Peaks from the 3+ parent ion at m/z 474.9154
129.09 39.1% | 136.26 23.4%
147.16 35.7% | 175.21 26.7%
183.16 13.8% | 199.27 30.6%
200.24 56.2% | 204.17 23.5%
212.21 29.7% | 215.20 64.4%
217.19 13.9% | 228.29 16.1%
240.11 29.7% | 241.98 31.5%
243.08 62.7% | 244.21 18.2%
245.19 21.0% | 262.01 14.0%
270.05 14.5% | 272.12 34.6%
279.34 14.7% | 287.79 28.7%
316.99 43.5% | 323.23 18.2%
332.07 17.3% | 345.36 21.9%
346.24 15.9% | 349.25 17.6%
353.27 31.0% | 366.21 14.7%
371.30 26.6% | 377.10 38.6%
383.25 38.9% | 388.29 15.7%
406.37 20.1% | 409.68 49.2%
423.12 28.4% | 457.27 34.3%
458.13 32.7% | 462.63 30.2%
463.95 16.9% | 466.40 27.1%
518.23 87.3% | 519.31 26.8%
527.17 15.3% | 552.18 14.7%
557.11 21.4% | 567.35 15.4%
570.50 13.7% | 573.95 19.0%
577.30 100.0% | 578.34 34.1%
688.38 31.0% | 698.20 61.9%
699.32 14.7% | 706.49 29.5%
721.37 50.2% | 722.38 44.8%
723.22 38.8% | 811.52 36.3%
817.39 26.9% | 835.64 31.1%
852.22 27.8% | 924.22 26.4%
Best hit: KKEIIEQMEM[Oxidation]K [tentative, 45%] or KKEIIEQM[Oxidation]EMK [doubtful, 25%] or EQLQLLEEQHR [doubtful, 5%]
Precursor neutral mass: 1421.724 Da
Ions assigned (first sequence):
129.09	y1-18 or b2^2+
147.16	y1
212.21	y3^2+
240.11	b2-17
371.30	b6^2+
406.37	y6^2+
423.12	y3
462.63	y7^2+
811.52	y6

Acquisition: Species in the dataset: Homo sapiens and Human coronavirus OC43. Sample details: strain: HEK293; material: cells. Proteins were cut into peptides with trypsin. Setup: Orbitrap Fusion Lumos, HCD. Low-resolution MS/MS; allow 0.5 m/z on fragment masses.